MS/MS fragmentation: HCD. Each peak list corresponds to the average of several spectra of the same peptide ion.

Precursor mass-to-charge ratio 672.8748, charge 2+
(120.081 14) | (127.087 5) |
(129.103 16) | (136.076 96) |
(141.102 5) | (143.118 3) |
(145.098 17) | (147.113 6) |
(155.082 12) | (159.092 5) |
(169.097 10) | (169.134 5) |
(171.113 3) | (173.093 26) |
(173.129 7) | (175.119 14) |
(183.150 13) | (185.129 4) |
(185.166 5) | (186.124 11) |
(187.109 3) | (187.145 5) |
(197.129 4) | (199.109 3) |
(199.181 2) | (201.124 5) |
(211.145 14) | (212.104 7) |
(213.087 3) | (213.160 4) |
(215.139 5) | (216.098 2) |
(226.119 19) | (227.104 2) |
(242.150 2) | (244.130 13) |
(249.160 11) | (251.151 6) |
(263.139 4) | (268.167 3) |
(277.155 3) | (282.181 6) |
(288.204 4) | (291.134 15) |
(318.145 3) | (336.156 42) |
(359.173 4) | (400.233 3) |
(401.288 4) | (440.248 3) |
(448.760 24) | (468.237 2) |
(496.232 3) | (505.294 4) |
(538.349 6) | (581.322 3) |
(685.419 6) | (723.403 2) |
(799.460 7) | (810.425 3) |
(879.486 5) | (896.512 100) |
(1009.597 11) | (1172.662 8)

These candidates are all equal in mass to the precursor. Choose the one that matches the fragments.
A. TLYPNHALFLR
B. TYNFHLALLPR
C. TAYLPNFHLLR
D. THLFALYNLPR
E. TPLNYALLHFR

Answer: C (TAYLPNFHLLR). Matched b and y fragment ions: 3 for A, 1 for B, 13 for C, 1 for D and 3 for E.

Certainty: secure
Peak identities: imm(F) (120.081) | imm(Y) (136.076) | a2 (145.098) | b2-H2O (155.082) | b2 (173.093) | y1 (175.119) | internal LP-CO (183.150) | internal LP (211.145) | internal PN (212.104) | internal YL-CO (249.160) | internal HL (251.151) | internal YL (277.155) | y2 (288.204) | b3-H2O (318.145) | b3 (336.156) | internal PNF (359.173) | y6^2 (400.233) | y3 (401.288) | y7-NH3^2 (440.248) | y7^2 (448.760) | internal PNFH (496.232) | y4 (538.349) | y5 (685.419) | y6 (799.460) | y7-NH3 (879.486) | y7 (896.512) | y8 (1009.597) | y9 (1172.662)